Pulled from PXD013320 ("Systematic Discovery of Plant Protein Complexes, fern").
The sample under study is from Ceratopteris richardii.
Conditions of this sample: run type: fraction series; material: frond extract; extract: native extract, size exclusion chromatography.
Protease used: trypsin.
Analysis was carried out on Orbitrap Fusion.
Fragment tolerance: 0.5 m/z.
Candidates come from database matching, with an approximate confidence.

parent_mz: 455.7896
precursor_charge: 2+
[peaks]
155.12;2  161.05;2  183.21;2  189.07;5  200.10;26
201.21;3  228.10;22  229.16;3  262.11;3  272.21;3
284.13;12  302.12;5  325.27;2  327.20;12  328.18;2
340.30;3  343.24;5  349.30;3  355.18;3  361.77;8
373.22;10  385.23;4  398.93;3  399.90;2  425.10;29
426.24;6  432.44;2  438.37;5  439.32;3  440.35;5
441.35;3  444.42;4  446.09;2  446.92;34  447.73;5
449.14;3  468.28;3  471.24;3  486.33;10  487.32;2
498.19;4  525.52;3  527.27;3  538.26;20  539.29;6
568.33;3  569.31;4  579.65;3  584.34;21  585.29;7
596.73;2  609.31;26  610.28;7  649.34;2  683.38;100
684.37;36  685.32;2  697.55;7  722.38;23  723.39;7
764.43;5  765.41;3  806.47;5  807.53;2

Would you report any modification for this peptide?
None to report.

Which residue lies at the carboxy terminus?
It is lysine (K).

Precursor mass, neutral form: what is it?
M = (m/z − 1.00728) × 2 = 909.565 Da.

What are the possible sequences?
{"NIVLQPVK": "99%"}

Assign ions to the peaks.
[(343.24, "y3"), (471.24, "y4"), (584.34, "y5"), (683.38, "y6"), (228.10, "b2"), (327.20, "b3"), (440.35, "b4"), (568.33, "b5"), (764.43, "b7"), (200.10, "a2"), (446.92, "precursor-H2O^2"), (585.29, "y5 iso1"), (684.37, "y6 iso1"), (765.41, "b7 iso1")]